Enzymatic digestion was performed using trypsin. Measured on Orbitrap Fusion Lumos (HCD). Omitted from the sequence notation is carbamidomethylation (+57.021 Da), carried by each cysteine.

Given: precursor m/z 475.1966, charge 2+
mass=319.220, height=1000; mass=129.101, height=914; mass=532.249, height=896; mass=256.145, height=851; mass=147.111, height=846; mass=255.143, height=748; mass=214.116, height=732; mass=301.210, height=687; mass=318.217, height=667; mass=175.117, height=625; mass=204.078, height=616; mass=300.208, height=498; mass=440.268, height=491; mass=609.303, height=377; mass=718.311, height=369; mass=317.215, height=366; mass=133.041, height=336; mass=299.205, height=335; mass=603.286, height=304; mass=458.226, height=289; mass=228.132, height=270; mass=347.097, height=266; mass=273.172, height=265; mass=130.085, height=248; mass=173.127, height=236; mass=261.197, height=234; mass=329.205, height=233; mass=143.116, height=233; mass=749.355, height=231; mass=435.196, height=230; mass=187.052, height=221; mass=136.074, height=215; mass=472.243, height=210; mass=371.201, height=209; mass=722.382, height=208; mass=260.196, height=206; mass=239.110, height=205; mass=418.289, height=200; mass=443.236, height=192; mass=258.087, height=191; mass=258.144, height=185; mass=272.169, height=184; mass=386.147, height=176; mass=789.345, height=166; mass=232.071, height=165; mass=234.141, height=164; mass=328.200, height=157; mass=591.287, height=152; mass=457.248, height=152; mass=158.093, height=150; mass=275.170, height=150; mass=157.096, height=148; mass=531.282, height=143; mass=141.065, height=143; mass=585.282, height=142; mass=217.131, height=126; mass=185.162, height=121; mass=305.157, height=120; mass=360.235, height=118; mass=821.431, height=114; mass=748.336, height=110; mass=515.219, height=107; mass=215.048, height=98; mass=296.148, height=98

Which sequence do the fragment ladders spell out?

The precursor is at m/z 475.1966, its charge is 2+, and its neutral mass is 948.379 Da.

The y ions, taken from the C-terminus, build up from water plus a proton (19.018):
y1 147.111: +128.093 = K
y2 275.170: +128.059 = Q
y3 435.196: +160.026 = C(+57.02)
y4 532.249: +97.053 = P
y5 603.286: +71.037 = A
y6 718.311: +115.025 = D
y7 789.345: +71.034 = A
Beyond the last y ion, up to the whole peptide (MH+): 160.04 = C(+57.02)

Reading the b ions from the N-terminus, with a proton (1.007) as the start:
b2 232.071: +231.064 = tentatively A + C(+57.02), order unknown
b3 347.097: +115.026 = D

With a calculated mass of 948.379 Da, CADAPCQK is the matched peptide.

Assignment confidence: 99%
Annotated peaks:
129.101 y1-H2O+
130.085 y1-NH3+
133.041 a1+
147.111 y1+
204.078 a2+
232.071 b2+
258.144 y2-NH3+
275.170 y2+
347.097 b3+
386.147 internal PCQ
435.196 y3+
515.219 y4-NH3+
532.249 y4+
603.286 y5+
718.311 y6+
789.345 y7+